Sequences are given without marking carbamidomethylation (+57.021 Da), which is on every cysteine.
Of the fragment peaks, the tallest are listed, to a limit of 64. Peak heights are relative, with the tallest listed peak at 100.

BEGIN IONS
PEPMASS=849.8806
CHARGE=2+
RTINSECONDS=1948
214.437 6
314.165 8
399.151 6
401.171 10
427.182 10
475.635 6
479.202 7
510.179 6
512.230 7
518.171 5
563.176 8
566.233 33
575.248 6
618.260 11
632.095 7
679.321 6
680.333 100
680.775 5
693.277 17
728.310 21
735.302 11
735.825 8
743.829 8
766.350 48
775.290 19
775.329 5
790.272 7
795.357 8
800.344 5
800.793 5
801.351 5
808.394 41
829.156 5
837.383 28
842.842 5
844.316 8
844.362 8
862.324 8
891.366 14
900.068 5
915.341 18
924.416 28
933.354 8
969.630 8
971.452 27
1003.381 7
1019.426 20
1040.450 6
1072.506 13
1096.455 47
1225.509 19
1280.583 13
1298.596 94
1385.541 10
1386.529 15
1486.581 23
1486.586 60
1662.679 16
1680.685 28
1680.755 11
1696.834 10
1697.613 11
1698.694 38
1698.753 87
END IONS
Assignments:
y6	680.333
y7	808.394
y8	971.452
y9	1072.506
y11	1298.596
y13++	735.825
y14++	800.344
b4	401.171
b7	728.310
b8	891.366
b9	1019.426
y11-H2O	1280.583
precursor	1698.753
internal EGDP	399.151
Interpretation: VEGDPETYQPGSTYR (confident)
Bonds covered: 7 of 14; Precursor neutral mass: 1697.747 Da

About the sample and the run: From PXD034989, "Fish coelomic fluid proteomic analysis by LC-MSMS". Digestion protease: trypsin. Tandem mass spectra were obtained on timsTOF Pro.